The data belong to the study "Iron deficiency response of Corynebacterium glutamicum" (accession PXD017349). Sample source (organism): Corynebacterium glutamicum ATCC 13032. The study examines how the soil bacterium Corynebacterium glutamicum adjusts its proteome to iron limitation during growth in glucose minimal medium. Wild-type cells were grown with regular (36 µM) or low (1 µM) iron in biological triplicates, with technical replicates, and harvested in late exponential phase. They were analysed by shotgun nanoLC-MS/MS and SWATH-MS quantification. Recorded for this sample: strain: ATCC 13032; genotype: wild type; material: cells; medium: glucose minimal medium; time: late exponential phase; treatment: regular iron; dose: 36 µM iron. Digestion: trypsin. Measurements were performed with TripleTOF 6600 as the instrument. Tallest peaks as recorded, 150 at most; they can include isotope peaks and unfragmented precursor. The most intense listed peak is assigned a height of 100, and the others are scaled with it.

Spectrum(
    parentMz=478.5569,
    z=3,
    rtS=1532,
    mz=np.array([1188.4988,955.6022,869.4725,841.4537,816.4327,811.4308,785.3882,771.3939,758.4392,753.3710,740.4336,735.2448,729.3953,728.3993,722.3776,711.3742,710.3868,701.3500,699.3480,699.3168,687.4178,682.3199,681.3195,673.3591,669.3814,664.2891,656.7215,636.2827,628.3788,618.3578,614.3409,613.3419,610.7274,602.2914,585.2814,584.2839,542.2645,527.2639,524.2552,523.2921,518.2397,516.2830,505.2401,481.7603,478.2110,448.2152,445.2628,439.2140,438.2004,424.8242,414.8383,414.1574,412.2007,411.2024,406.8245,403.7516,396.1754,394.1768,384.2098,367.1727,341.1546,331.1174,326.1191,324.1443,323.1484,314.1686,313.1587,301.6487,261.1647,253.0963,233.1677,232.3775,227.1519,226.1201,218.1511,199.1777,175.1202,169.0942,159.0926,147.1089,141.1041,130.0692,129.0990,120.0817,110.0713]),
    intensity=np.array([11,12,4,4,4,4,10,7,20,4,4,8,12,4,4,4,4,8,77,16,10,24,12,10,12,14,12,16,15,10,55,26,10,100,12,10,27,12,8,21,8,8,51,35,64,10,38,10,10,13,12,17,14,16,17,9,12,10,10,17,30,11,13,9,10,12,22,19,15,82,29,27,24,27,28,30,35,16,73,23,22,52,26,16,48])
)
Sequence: HDPQWAPPGGESR
Posterior probability: 99%
Formula: C62H88N20O20 | Mass error: +0.3 ppm | Explained intensity: 33% | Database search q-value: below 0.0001 | Source protein: Phosphoglycerate mutase/fructose-2,6-bisphosphatase (Cgl2350, Q8NN59) | Location: 110-122 | Measured neutral mass: 1432.649 Da
Peaks accounted for: {"175.12": "y1", "448.22": "y4", "505.24": "y5", "602.29": "y6", "301.65": "y6^2+", "699.35": "y7", "253.10": "b2", "664.29": "b5", "584.28": "y6-H2O", "682.32": "y7-NH3", "412.20": "int(PQW)", "438.20": "int(PPGGE)", "110.07": "Imm-H", "159.09": "Imm-W"}